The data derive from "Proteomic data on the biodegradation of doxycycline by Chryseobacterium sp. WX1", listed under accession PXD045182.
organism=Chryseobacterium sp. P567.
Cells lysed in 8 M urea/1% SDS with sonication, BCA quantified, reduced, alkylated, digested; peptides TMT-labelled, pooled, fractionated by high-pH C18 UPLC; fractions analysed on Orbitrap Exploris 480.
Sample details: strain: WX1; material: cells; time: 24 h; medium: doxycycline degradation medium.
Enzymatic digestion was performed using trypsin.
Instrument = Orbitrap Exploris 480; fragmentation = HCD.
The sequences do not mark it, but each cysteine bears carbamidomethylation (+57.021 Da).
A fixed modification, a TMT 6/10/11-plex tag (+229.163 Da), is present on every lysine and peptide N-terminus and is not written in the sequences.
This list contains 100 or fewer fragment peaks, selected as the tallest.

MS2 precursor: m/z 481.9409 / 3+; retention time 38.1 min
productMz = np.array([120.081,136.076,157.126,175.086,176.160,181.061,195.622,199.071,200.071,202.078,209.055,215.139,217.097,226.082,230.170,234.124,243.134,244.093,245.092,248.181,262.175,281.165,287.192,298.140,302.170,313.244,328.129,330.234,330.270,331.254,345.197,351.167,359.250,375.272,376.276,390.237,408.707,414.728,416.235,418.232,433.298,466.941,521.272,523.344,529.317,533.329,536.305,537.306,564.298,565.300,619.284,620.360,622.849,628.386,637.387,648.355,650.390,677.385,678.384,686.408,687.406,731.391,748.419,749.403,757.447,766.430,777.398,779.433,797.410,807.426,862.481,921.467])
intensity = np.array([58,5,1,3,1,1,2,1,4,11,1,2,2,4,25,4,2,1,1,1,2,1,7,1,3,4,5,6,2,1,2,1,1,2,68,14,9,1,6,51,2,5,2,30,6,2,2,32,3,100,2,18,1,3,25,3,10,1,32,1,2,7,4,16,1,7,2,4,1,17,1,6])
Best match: GMFLENFK
Estimated probability: 99%
Modified residues: only the fixed ones | Calculated mass: 1442.7998 Da | Mass error: +0.8 ppm | Intensity explained: 81% | Backbone bonds with an ion: 7 of 7 | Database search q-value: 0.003 | Measured neutral mass: 1442.801 Da | Residues whose order the peaks leave open: none
What each peak is: 120.08 is immonium F; 215.14 is internal-LE-CO; 226.08 is internal-EN-H2O; 230.17 is intact tag; 243.13 is internal-LE; 244.09 is internal-EN; 262.18 is y2^2; 287.19 is b1; 359.25 is y1-NH3; 376.28 is y1; 390.24 is a2; 418.23 is b2; 523.34 is y2; 537.31 is a3; 565.30 is b3; 620.36 is y3-NH3; 637.39 is y3; 650.39 is a4; 678.38 is b4; 748.42 is y4-H2O; 749.40 is y4-NH3; 766.43 is y4; 779.43 is a5; 807.43 is b5; 862.48 is y5-NH3; 921.47 is b6